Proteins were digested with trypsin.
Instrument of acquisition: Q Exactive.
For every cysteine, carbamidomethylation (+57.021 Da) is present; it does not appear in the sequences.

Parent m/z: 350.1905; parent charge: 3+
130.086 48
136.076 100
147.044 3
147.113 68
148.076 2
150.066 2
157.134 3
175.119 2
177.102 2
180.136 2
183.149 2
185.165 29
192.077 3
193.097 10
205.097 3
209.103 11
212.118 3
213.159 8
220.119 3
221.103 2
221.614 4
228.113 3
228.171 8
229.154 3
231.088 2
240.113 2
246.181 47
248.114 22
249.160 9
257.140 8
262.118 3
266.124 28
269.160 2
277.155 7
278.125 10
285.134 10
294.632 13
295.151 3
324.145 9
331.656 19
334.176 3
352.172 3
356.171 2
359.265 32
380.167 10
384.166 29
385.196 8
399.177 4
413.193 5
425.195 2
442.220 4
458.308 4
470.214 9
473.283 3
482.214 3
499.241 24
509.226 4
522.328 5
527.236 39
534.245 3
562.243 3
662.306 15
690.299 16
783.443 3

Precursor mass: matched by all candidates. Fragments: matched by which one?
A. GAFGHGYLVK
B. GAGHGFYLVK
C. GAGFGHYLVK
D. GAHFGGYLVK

Choose D, GAHFGGYLVK. For the b and y ions, the match counts are 8 for A, 8 for B, 7 for C and 11 for D.

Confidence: 99%
Peak annotations: 136.076 = imm Y | 147.113 = y1 | 130.086 = y1-NH3 | 246.181 = y2 | 527.236 = b6 | 359.265 = y3 | 185.165 = int. LV-CO | 266.124 = b3 | 499.241 = a6 | 248.114 = b3-H2O | 690.299 = b7 | 662.306 = a7 | 209.103 = int. AH | 285.134 = int. HF | 249.160 = int. YL-CO | 470.214 = b5 | 228.171 = y2-H2O | 385.196 = a4 | 257.140 = int. HF-CO | 213.159 = int. LV | 277.155 = int. YL | 413.193 = b4 | 522.328 = y4 | 442.220 = a5 | 399.177 = int. HFGG | 509.226 = b6-H2O | 262.118 = int. FGG | 783.443 = y7 | 229.154 = y2-NH3 | 334.176 = int. GYL | 205.097 = int. FG | 356.171 = int. AHF | 180.136 = y3^2+ | 177.102 = int. FG-CO